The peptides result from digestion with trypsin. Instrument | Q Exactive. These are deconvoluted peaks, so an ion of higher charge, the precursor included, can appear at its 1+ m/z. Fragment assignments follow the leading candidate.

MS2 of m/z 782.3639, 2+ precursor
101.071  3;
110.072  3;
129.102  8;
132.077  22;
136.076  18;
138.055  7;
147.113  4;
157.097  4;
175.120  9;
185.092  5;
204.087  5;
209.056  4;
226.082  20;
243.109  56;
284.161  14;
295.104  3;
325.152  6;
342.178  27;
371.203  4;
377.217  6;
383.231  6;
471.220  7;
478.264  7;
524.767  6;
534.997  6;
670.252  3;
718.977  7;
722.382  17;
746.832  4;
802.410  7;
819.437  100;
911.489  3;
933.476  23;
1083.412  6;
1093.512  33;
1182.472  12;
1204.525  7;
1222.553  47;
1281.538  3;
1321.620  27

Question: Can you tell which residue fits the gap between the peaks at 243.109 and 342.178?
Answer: A difference of 99.069 is observed; it matches valine (V), residue mass 99.068.

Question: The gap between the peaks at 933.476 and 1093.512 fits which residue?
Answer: Between the peaks lies a gap of 160.036, matching cysteine (C) with carbamidomethylation, for which the residue mass is 160.031.

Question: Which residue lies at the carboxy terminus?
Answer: Arginine, written R.

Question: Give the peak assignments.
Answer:
101.071: imm Q
175.120: y1
226.082: b2-NH3
243.109: b2
325.152: b3-NH3
342.178: b3
377.217: y3
471.220: b4
478.264: y4
722.382: y6
802.410: y7-NH3
819.437: y7
933.476: y8
1093.512: y9
1222.553: y10
1321.620: y11

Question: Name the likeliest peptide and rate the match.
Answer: NQVEC(+57.02)NPPFTTTR (prob. 0.99)

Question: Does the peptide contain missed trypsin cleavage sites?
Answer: Missed cleavages: none.